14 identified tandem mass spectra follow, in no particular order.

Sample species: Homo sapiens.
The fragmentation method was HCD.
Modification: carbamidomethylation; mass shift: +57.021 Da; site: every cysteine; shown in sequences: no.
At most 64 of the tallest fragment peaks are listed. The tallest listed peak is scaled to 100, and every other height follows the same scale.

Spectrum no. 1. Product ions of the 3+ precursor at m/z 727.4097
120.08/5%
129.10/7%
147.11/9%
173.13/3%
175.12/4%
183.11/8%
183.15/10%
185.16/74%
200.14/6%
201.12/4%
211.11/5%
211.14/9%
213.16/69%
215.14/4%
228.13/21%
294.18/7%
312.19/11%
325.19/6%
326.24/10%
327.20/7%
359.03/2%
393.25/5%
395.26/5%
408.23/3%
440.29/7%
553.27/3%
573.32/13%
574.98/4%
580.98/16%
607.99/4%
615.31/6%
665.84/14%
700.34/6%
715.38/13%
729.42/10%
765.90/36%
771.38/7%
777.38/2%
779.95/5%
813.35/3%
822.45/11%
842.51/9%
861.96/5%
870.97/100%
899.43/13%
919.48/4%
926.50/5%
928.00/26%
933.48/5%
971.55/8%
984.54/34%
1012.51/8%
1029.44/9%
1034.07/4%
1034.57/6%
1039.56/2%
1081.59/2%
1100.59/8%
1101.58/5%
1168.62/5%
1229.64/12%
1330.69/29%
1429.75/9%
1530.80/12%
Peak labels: 129.10 is y1-H2O, 147.11 is y1, 173.13 is int. TV-CO, 183.11 is int. TV-H2O, 183.15 is int. PL-CO, 185.16 is a2, 200.14 is int. LN-CO, 201.12 is int. TV, 211.14 is int. PL, 213.16 is b2, 215.14 is int. LT, 228.13 is int. LN, 294.18 is int. PLT-H2O, 312.19 is int. PLT, 325.19 is int. LNP, 326.24 is b3, 327.20 is int. VLN, 440.29 is b4, 573.32 is y5, 665.84 is y11 2+, 715.38 is y12 2+, 729.42 is y6, 765.90 is y13 2+, 822.45 is y14 2+, 842.51 is y7, 861.96 is y15-H2O 2+, 870.97 is y15 2+, 919.48 is y16-NH3 2+, 928.00 is y16 2+, 971.55 is y8, 984.54 is y17 2+, 1034.07 is y18 2+, 1034.57 is y18 2+ M+1, 1100.59 is y9, 1229.64 is y10, 1330.69 is y11, 1429.75 is y12, 1530.80 is y13
Peptide: IVLNPLTVTEEEIRPSLEK (confidence 99%)

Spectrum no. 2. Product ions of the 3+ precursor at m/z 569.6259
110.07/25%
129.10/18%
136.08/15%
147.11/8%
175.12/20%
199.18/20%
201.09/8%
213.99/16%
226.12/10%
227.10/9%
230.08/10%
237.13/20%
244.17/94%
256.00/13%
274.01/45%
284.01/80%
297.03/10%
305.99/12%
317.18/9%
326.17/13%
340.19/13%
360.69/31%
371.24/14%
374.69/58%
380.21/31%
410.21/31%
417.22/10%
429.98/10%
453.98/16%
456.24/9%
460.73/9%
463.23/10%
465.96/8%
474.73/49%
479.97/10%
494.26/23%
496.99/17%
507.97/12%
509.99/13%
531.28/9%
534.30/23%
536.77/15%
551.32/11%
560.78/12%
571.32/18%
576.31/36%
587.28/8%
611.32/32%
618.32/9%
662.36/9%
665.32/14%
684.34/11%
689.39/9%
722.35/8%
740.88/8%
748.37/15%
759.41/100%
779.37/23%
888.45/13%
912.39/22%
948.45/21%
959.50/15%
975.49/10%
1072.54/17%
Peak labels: 110.07 is H immonium, 136.08 is Y immonium, 175.12 is y1, 371.24 is y3, 374.69 is b6 2+, 380.21 is y6 2+, 410.21 is b7 2+, 474.73 is b8 2+, 531.28 is y13 3+, 534.30 is y4, 587.28 is b10 2+, 611.32 is b5, 662.36 is y5, 748.37 is b6, 759.41 is y6, 888.45 is y7, 948.45 is b8, 959.50 is y8
Peptide: DERPIHAEPQYPVR (confidence 99%)

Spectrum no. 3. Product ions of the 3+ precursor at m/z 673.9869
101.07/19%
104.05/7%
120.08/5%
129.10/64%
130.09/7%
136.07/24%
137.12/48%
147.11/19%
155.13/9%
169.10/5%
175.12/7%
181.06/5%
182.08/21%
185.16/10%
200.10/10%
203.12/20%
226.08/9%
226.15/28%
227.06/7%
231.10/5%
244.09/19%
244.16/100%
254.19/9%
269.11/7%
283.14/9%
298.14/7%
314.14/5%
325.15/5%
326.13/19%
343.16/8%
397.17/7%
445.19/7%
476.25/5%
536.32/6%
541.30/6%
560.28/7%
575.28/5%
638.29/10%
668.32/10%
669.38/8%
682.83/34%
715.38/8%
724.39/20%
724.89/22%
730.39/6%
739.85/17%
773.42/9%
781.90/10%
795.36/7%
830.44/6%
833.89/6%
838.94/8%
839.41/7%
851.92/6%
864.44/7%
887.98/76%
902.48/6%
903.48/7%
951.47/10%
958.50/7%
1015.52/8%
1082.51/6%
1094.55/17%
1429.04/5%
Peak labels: 101.07 is a1, 104.05 is M immonium, 129.10 is y1-H2O, 130.09 is y1-NH3, 136.07 is Y immonium, 147.11 is y1, 226.08 is b2-H2O, 226.15 is y2-H2O, 227.06 is b2-NH3, 244.09 is b2, 244.16 is y2, 283.14 is int. NPA, 314.14 is int. AQN, 325.15 is b3-H2O, 326.13 is b3-NH3, 343.16 is b3, 397.17 is b4-NH3, 476.25 is y8 2+, 638.29 is b6-H2O, 668.32 is precursor-NH3 3+, 682.83 is y12 2+, 739.85 is y13 2+, 795.36 is y14-NH3 2+, 839.41 is y15 2+, 1082.51 is y9
Peptide: QDVAQNPANMSKYQSNPK (confidence 90%)

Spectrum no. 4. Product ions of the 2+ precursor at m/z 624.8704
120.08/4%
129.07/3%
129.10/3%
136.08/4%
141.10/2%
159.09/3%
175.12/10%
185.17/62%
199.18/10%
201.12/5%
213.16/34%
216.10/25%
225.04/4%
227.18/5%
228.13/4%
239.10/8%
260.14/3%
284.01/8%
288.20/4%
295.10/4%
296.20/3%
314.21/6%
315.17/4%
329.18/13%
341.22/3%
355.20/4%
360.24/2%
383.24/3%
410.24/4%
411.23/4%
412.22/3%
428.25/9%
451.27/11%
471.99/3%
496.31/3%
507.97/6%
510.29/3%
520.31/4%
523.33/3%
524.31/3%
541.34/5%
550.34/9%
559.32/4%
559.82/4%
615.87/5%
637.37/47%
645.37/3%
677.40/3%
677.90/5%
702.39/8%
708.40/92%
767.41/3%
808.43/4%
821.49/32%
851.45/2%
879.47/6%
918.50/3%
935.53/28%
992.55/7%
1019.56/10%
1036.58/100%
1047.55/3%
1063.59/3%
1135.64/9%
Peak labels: 136.08 is Y immonium, 175.12 is y1, 185.17 is a2, 201.12 is int. VT, 213.16 is b2, 216.10 is int. TN, 228.13 is int. NL, 288.20 is y2, 296.20 is b3-H2O, 314.21 is b3, 315.17 is int. VTN, 329.18 is int. TNL, 410.24 is b4-H2O, 411.23 is b4-NH3, 428.25 is b4, 451.27 is y3, 510.29 is y9-NH3 2+, 523.33 is b5-H2O, 524.31 is b5-NH3, 541.34 is b5, 550.34 is y4, 559.32 is y10-H2O 2+, 559.82 is y10-H2O 2+ M+1, 615.87 is precursor-H2O 2+, 637.37 is y5, 708.40 is y6, 821.49 is y7, 918.50 is y8-NH3, 935.53 is y8, 1019.56 is y9-NH3, 1036.58 is y9, 1135.64 is y10
Peptide: IVTNLASVYIR (confidence 99%)

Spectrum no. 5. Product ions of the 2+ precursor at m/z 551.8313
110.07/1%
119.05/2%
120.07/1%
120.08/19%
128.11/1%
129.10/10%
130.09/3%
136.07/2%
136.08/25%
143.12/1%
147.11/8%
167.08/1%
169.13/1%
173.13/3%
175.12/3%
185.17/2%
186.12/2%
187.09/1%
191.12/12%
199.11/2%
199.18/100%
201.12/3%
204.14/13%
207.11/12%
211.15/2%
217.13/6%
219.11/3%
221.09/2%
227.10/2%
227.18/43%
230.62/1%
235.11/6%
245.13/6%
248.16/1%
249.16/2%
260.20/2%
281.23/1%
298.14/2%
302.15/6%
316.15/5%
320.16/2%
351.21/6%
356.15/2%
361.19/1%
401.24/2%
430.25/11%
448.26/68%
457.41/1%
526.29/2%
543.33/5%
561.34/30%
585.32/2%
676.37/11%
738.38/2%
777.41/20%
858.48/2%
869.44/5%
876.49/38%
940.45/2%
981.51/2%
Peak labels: 120.08 is F immonium, 129.10 is y1-H2O, 130.09 is y1-NH3, 147.11 is y1, 173.13 is int. VT-CO, 186.12 is y2-H2O, 199.18 is a2, 201.12 is int. VT, 204.14 is y2, 211.15 is int. LP, 217.13 is int. PF-CO, 227.18 is b2, 245.13 is int. PF, 298.14 is int. VTD-H2O, 302.15 is int. PFG, 316.15 is int. VTD, 351.21 is y3, 430.25 is y4-H2O, 448.26 is y4, 561.34 is y5, 676.37 is y6, 777.41 is y7, 858.48 is y8-H2O, 876.49 is y8
Peptide: IIVTDLPFGK (confidence 99%)

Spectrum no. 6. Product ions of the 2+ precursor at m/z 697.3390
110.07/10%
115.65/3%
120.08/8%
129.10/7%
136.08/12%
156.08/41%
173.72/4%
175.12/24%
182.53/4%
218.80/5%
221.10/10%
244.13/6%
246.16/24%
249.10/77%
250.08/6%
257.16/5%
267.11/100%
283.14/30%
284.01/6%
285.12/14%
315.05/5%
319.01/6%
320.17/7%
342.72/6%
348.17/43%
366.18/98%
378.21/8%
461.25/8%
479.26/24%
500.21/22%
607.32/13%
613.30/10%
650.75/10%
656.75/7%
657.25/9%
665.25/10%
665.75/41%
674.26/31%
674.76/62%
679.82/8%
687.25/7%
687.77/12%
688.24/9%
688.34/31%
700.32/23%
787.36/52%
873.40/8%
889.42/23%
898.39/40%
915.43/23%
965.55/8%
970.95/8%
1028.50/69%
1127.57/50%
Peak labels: 110.07 is H immonium, 156.08 is y1, 249.10 is b2-H2O, 267.11 is b2, 285.12 is y2, 348.17 is b3-H2O, 366.18 is b3, 461.25 is b4-H2O, 479.26 is b4, 500.21 is y4, 607.32 is b5, 613.30 is y5, 688.34 is precursor-H2O 2+, 700.32 is y6, 787.36 is y7, 898.39 is y8-NH3, 915.43 is y8, 1028.50 is y9, 1127.57 is y10
Peptide: EHVLQSSLSQEH (confidence 99%)

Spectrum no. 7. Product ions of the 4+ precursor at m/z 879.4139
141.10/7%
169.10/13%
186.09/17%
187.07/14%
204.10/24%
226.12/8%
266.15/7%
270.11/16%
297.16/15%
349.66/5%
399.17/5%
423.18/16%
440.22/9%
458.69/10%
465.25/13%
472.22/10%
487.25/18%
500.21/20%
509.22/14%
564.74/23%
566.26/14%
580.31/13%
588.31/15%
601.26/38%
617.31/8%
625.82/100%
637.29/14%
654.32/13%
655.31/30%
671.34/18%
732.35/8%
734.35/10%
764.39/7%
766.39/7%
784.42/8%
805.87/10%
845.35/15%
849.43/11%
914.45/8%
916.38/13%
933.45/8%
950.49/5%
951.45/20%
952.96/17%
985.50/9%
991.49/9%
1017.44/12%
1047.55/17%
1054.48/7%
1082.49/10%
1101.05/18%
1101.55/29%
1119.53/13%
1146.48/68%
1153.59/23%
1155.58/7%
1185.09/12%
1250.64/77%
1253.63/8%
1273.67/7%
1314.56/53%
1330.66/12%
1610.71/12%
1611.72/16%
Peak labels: 141.10 is int. PA-CO, 169.10 is int. PA, 186.09 is y2-H2O, 187.07 is y2-NH3, 204.10 is y2, 226.12 is int. QP, 266.15 is int. PAP, 270.11 is int. PGD, 297.16 is int. APAG, 349.66 is b6 2+, 423.18 is b7 2+, 440.22 is int. PGDLG, 458.69 is b8 2+, 465.25 is int. PAPAGA, 472.22 is b4, 487.25 is y5, 500.21 is b9-H2O 2+, 509.22 is b9 2+, 564.74 is b10-H2O 2+, 580.31 is int. PPAAKD, 601.26 is b5, 617.31 is y13-NH3 2+, 625.82 is y13 2+, 654.32 is y7-NH3, 671.34 is y7, 805.87 is b16 2+, 845.35 is b7, 914.45 is y9, 916.38 is b8, 952.96 is y20 2+, 985.50 is y10, 1017.44 is b9, 1101.05 is y24 2+, 1101.55 is y24 2+ M+1, 1146.48 is b10, 1153.59 is y12, 1185.09 is y26 2+, 1250.64 is y13, 1314.56 is b12, 1610.71 is b16, 1611.72 is b16 M+1
Peptide: DRAEEPM[+15.9949]ATEPAPAGAPGDLGSQPPAAKDPSPSVQG (confidence 90%)

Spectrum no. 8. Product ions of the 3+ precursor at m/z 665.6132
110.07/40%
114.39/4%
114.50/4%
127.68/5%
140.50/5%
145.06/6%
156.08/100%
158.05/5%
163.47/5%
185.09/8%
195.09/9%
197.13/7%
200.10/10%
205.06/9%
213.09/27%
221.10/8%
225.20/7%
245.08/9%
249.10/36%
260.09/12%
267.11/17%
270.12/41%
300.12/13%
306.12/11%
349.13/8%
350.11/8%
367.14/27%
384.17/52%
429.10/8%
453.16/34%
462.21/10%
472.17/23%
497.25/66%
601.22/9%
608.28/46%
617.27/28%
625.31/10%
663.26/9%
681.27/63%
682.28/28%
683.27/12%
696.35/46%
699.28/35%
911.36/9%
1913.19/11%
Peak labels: 110.07 is H immonium, 145.06 is int. SG, 156.08 is y1, 185.09 is int. DP-CO, 195.09 is y2-H2O, 200.10 is int. AQ, 205.06 is int. GM[+15.9949], 213.09 is int. DP, 245.08 is int. DE, 249.10 is b2-H2O, 260.09 is int. DSG, 267.11 is b2, 270.12 is y3, 300.12 is int. PDS, 306.12 is b3-H2O, 367.14 is y4-NH3, 384.17 is y4, 453.16 is b4-H2O, 472.17 is int. PDSGD, 497.25 is y5, 601.22 is int. PDSGDE, 608.28 is y6-NH3, 625.31 is y6, 681.27 is b6-H2O, 696.35 is y7, 699.28 is b6, 911.36 is b8
Peptide: EHGM[+15.9949]IDPDSGDEAQLNGGH (confidence 99%)

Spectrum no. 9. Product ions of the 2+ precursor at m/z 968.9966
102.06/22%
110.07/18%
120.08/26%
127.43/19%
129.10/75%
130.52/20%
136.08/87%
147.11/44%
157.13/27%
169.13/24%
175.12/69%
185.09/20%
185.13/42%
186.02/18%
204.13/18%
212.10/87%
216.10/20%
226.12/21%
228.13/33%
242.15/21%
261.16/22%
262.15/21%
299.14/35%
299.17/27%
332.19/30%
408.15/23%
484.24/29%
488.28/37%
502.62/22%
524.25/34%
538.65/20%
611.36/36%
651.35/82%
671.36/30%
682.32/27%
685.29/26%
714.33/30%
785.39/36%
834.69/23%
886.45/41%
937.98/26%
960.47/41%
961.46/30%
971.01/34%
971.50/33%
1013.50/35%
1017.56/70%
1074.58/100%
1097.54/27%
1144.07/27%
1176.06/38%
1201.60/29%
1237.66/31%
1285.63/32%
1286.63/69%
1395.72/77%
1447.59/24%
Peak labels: 129.10 is y1-H2O, 136.08 is Y immonium, 147.11 is y1, 212.10 is b2, 228.13 is int. GVA, 261.16 is y2, 299.14 is b3, 332.19 is y3, 488.28 is y5, 524.25 is b6-H2O, 651.35 is y6, 682.32 is b8-H2O, 960.47 is precursor-NH3 2+, 1017.56 is y10, 1074.58 is y11, 1237.66 is y12, 1286.63 is b14, 1395.72 is y14
Peptide: PNSGSVSAYGPGLVYGVANK (confidence 99%)

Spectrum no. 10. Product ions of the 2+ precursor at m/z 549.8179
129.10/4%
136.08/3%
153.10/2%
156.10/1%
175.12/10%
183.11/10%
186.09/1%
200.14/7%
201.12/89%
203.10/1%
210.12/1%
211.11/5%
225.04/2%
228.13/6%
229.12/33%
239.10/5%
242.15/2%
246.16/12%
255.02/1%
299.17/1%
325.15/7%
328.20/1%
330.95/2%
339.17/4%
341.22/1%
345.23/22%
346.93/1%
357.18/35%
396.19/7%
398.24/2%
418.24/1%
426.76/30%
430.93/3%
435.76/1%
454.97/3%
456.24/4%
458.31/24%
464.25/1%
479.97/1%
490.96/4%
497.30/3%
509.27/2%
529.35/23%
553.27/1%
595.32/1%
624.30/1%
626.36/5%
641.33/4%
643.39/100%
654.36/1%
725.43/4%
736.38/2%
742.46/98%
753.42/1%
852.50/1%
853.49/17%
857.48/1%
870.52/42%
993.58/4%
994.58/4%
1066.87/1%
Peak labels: 175.12 is y1, 186.09 is int. NA, 200.14 is int. QV-CO, 201.12 is a2, 211.11 is b2-H2O, 228.13 is int. QV, 229.12 is b2, 242.15 is int. LQ, 246.16 is y2, 299.17 is int. NAL, 328.20 is y3-NH3, 339.17 is b3-H2O, 341.22 is int. LQV, 345.23 is y3, 357.18 is b3, 398.24 is int. VNAL, 435.76 is y8 2+, 456.24 is b4, 458.31 is y4, 529.35 is y5, 553.27 is b5-NH3, 624.30 is b6-NH3, 626.36 is y6-NH3, 641.33 is b6, 643.39 is y6, 725.43 is y7-NH3, 742.46 is y7, 870.52 is y8
Peptide: N[+0.9840]LQVNALVAR (confidence 99%)

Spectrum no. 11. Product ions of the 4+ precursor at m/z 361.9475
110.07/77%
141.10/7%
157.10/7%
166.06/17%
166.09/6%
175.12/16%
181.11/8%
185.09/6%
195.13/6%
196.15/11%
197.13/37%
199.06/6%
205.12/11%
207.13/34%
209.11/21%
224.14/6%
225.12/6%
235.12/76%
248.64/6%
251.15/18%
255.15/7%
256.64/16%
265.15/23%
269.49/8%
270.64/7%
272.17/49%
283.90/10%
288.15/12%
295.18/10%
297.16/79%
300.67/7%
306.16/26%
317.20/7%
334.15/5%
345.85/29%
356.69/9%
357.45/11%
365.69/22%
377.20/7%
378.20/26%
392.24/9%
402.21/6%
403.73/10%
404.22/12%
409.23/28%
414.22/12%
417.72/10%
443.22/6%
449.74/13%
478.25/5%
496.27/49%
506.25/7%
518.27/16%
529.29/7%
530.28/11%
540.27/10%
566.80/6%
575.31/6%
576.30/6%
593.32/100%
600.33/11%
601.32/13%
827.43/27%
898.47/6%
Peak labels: 110.07 is H immonium, 157.10 is int. PS-CO, 175.12 is y1, 181.11 is int. HA-CO, 185.09 is int. PS, 205.12 is y3 2+, 207.13 is int. PH-CO, 209.11 is int. HA, 224.14 is b2-H2O, 225.12 is b2-NH3, 235.12 is int. PH, 248.64 is y4 2+, 255.15 is y2-NH3, 265.15 is b5-H2O 2+, 272.17 is y2, 283.90 is y10 4+, 295.18 is b3-H2O, 297.16 is y5 2+, 300.67 is b6-H2O 2+, 306.16 is int. APH, 345.85 is y9 3+, 356.69 is y6-H2O 2+, 357.45 is precursor-H2O 4+, 365.69 is y6 2+, 377.20 is int. APHA, 378.20 is y10 3+, 392.24 is b4-H2O, 409.23 is y3, 414.22 is y7 2+, 417.72 is b8-H2O 2+, 443.22 is int. HAPH, 449.74 is y8 2+, 478.25 is y4-H2O, 496.27 is y4, 518.27 is y9 2+, 529.29 is b5-H2O, 530.28 is b5-NH3, 540.27 is int. PHAPH, 566.80 is y10 2+, 575.31 is y5-H2O, 576.30 is y5-NH3, 593.32 is y5, 600.33 is b6-H2O, 601.32 is b6-NH3, 827.43 is y7, 898.47 is y8
Peptide: QLAPHAPHPSHPR (confidence 99%)

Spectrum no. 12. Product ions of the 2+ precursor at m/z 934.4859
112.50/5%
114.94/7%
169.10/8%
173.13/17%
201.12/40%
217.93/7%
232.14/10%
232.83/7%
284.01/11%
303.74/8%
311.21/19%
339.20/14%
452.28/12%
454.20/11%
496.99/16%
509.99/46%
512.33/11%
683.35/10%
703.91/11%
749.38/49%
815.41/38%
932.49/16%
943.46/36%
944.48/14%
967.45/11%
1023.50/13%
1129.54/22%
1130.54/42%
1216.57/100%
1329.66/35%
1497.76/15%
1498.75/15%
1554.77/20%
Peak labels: 169.10 is int. PA, 173.13 is a2, 201.12 is b2, 232.14 is y2, 339.20 is int. LGPA, 749.38 is y13 2+, 815.41 is y7, 943.46 is y8, 1129.54 is y9, 1216.57 is y10, 1329.66 is y11, 1497.76 is y13, 1498.75 is y13 M+1, 1554.77 is y14
Peptide: SLLGPALSWQFSSYVGR (confidence 99%)

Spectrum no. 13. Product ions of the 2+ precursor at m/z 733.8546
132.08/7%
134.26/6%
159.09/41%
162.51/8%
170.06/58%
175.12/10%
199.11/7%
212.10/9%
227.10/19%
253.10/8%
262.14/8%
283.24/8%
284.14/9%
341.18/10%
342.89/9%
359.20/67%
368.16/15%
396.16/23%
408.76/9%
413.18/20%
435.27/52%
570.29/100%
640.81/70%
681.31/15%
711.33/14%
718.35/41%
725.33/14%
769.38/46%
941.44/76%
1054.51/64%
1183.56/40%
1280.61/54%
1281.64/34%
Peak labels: 159.09 is W immonium, 199.11 is int. PE-CO, 212.10 is int. PN, 227.10 is int. PE, 262.14 is y2, 284.14 is b2, 341.18 is y3-H2O, 359.20 is y3, 413.18 is b3, 570.29 is y5, 640.81 is y12 2+, 725.33 is precursor-NH3 2+, 769.38 is y7, 941.44 is y9, 1054.51 is y10, 1183.56 is y11, 1280.61 is y12
Peptide: WPELGDAQPNPDK (confidence 99%)

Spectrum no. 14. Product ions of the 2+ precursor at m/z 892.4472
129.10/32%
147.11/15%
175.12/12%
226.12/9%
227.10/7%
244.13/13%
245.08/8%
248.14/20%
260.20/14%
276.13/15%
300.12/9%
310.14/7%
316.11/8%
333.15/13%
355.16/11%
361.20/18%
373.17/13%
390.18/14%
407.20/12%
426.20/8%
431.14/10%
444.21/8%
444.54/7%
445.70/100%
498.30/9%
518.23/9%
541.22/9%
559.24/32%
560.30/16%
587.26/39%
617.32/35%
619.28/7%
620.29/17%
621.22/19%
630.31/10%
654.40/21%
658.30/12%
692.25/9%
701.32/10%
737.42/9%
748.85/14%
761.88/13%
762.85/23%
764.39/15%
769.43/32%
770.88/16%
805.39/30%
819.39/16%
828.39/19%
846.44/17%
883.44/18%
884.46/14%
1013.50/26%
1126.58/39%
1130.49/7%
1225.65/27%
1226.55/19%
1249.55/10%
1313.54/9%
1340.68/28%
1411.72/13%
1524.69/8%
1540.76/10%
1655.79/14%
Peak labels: 129.10 is y1-H2O, 147.11 is y1, 226.12 is b2-H2O, 227.10 is b2-NH3, 244.13 is b2, 245.08 is int. DE, 260.20 is y2, 316.11 is int. DEA, 355.16 is b3-H2O, 373.17 is b3, 426.20 is b4-H2O, 431.14 is int. DEAD, 444.21 is b4, 498.30 is y4, 541.22 is b5-H2O, 559.24 is b5, 630.31 is a6, 654.40 is y5, 658.30 is b6, 761.88 is y13-H2O 2+, 762.85 is b13 2+, 769.43 is y6, 770.88 is y13 2+, 819.39 is b14 2+, 828.39 is y14 2+, 883.44 is precursor-H2O 2+, 884.46 is y7, 1013.50 is y8, 1126.58 is y9, 1130.49 is b10, 1225.65 is y10, 1340.68 is y11, 1411.72 is y12, 1524.69 is b13, 1540.76 is y13, 1655.79 is y14
Peptide: KDEADVLEDDRTHIK (confidence 99%)